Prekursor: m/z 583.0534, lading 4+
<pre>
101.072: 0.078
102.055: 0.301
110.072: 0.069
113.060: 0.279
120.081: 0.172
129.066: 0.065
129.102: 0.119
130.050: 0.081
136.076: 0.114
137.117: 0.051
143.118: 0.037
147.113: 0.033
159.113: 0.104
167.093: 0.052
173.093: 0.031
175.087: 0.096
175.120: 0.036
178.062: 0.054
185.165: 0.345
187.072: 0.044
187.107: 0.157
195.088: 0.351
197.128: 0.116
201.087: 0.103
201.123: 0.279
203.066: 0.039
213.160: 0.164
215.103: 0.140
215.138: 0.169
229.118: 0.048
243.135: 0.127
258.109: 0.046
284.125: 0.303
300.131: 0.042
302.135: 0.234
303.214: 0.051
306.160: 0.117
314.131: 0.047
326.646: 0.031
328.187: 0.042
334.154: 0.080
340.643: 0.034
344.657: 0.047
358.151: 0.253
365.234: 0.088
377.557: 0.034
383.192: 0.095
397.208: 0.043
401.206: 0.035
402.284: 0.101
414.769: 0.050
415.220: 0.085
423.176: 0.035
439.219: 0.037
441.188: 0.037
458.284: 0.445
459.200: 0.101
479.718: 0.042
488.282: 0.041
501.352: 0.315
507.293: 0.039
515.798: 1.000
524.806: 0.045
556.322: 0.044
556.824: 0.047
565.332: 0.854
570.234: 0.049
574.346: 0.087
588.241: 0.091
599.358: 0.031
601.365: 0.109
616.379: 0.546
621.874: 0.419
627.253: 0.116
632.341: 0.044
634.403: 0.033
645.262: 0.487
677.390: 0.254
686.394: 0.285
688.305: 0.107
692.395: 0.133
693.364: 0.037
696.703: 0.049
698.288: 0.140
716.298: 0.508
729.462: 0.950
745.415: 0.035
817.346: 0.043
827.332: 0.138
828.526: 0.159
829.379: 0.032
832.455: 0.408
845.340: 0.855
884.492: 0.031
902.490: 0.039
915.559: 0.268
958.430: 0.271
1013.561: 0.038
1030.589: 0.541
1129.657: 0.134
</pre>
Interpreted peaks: 147.113 y1 +K; 303.214 y2 +R; 402.284 y3 +V; 501.352 y4 +V; 616.379 y5 +D; 729.462 y6 +L; 365.234 y6++; 828.526 y7 +V; 414.769 y7++; 915.559 y8 +S; 458.284 y8++; 1030.589 y9 +D; 515.798 y9++; 1129.657 y10 +V; 565.332 y10++; 621.874 y11++ +L; 686.394 y12++ +E; 958.430 b9; 479.718 b9++; 129.102 y1-H2O; 599.358 y5-NH3; 1013.561 y9-NH3; 556.322 y10-H2O++; 556.824 y10-NH3++; 677.390 y12-H2O++; 101.072 internal-GA-CO; 129.066 internal-GA; 159.113 internal-SV-CO; 167.093 internal-GH-CO; 173.093 internal-AE-CO; 185.165 internal-LV-CO; 187.072 internal-EG; 187.107 internal-SV; 195.088 internal-GH; 201.087 internal-AE; 201.123 internal-LD-CO; 203.066 internal-DS; 213.160 internal-LV; 215.103 internal-VD; 215.138 internal-EL-CO; 229.118 internal-LD; 243.135 internal-EL; 258.109 internal-EGA; 284.125 internal-VDS-H2O; 302.135 internal-VDS; 328.187 internal-LVD; 358.151 internal-GHY; 401.206 internal-VDSV; 415.220 internal-LVDS; 459.200 internal-GHYT; 102.055 imm(E); 110.072 imm(H); 136.076 imm(Y)
Assignment: (+43.01)-AKGHYTEGAELVDSVLDVVRK - 90%
Observed mass: 2328.184 Da

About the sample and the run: The sample was obtained from Homo sapiens. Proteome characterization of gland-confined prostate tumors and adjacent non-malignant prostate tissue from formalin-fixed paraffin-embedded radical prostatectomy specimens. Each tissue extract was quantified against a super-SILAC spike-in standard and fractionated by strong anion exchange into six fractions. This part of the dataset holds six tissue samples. Fragmentation method: HCD.